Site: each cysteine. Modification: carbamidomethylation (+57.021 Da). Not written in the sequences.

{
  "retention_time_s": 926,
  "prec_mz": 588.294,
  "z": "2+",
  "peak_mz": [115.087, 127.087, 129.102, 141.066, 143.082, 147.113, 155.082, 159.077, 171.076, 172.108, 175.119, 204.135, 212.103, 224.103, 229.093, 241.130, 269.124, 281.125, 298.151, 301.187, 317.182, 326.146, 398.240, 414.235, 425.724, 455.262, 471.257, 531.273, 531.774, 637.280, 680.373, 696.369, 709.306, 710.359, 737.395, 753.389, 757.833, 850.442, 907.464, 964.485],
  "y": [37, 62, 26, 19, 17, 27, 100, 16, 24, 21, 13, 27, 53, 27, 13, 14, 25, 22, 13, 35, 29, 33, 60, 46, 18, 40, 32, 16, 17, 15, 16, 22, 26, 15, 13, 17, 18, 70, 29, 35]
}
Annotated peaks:
127.087: internal GP-CO
129.102: y1-H2O
143.082: internal GP[+15.9949]-CO
147.113: y1
155.082: internal GP
171.076: internal GP[+15.9949]
204.135: y2
212.103: b3
241.130: a4
269.124: b4
298.151: a5
301.187: y3
326.146: b5
398.240: y4
425.724: y9(2+)
455.262: y5
531.273: y12(2+)
531.774: y12(2+) 13C
680.373: y7
737.395: y8
850.442: y9
907.464: y10
964.485: y11
Best candidate: GGPGGP[+15.9949]GPQGPPGK
Chance of being right: 0.40
Other contenders: GGPGGPGPQGPP[+15.9949]GK - 0.30
Localization is not certain.
Precursor neutral mass: 1174.573 Da

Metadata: The sample was obtained from Homo sapiens. Proteins were proteolysed with trypsin. The mass spectrometer used for acquisition was Q Exactive.